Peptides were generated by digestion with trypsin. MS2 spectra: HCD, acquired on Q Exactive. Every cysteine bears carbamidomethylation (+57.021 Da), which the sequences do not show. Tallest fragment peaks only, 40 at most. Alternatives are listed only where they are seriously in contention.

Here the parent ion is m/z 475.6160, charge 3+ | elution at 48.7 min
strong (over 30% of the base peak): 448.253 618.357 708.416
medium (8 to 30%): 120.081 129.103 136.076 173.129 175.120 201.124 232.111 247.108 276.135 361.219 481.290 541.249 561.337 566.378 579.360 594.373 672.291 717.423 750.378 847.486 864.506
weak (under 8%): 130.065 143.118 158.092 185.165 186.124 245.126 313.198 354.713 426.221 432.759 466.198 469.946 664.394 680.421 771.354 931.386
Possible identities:
  GVRPAINVGISVSR (0.99)
PTMs: none
Calculated mass: 1423.8259 Da
Cleavages seen: 9 of 13
Measured neutral mass: 1423.826 Da
Order taken from the database: G1-R3, P4-A5, V12-S13
Annotation: y6 at 618.36, b7 at 708.42, y4 at 448.25, y5 at 561.34, b9 at 864.51, b6 at 594.37, b5 at 481.29, a2 at 129.10, y7 at 717.42, y1 at 175.12, b9-NH3 at 847.49, internal IS-CO at 173.13, a6 at 566.38, internal IS at 201.12, y3 at 361.22, a7 at 680.42, y2-NH3 at 245.13, b7++ at 354.71, b9++ at 432.76, y1-NH3 at 158.09, b3 at 313.20, p-NH3+++ at 469.95